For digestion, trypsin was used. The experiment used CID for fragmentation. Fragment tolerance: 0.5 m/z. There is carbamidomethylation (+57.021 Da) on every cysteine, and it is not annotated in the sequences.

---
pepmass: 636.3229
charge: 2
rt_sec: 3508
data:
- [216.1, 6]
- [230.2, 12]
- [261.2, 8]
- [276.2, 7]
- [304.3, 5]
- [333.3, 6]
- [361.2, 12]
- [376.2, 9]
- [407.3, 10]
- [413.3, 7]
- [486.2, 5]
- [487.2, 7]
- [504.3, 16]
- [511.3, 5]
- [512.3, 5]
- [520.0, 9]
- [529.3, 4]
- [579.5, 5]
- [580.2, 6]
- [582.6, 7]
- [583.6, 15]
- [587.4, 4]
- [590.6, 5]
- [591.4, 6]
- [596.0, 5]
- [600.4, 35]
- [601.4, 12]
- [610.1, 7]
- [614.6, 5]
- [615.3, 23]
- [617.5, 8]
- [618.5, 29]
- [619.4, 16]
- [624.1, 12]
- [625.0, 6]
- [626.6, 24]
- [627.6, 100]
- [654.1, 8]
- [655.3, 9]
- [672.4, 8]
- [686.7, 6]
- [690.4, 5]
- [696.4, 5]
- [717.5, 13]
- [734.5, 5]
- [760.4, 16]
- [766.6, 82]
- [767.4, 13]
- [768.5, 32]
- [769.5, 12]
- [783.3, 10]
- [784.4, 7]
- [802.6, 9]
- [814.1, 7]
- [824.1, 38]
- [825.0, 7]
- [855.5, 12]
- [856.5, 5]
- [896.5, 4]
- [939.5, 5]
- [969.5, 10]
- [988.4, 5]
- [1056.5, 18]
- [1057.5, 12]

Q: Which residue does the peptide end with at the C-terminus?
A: K, that is, lysine.

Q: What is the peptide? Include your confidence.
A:
1. NTSNSPAPGLWK (prob. 99%)

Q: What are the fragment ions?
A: 627.6 = precursor-H2O++, 600.4 = y5, 768.5 = y7, 1056.5 = y10, 504.3 = b5, 1057.5 = y10 iso1, 769.5 = y7 iso1, 855.5 = y8, 601.4 = y5 iso1, 969.5 = y9, 655.3 = b7-NH3, 520.0 = y10-H2O++, 672.4 = b7, 487.2 = b5-NH3, 216.1 = b2, 333.3 = y2, 939.5 = b10, 856.5 = y8 iso1, 579.5 = y11++

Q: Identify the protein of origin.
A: non-specific protein-tyrosine kinase (CGI_10014126, K1P9Y6), residues 481 to 492 (shared; other genes: 2).

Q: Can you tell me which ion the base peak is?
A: The signal at m/z 627.6 corresponds to precursor-H2O++, namely the whole peptide after loss of water.